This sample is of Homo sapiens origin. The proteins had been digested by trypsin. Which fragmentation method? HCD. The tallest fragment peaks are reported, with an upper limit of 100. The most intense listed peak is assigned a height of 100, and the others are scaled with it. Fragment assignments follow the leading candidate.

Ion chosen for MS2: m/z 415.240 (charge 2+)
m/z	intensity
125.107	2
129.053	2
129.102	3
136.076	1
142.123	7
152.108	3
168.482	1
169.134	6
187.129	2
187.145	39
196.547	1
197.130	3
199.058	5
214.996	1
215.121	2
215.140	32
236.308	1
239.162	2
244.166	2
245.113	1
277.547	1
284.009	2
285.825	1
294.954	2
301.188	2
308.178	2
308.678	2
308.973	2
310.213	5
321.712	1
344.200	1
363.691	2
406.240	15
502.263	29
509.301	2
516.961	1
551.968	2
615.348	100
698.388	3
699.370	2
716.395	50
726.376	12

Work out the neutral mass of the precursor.
828.465 Da, i.e. (m/z − 1.00728) × 2.

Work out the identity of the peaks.
244.166 [y2 +PK] | 301.188 [y3 +G] | 502.263 [y5 +SN] | 615.348 [y6 +I] | 308.178 [y6²⁺] | 716.395 [y7 +T] | 215.140 [b2 +LT] | 129.102 [y1-H2O] | 698.388 [y7-H2O] | 699.370 [y7-NH3] | 197.130 [b2-H2O] | 310.213 [b3-H2O] | 187.145 [a2] | 406.240 [precursor-H2O²⁺]

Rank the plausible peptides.
LTISNGPK
Certainty: fairly high, 90%
Also possible: none

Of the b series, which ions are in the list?
b2.

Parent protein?
Ubiquitin carboxyl-terminal hydrolase 10 (USP10, Q14694), residues 553 to 560.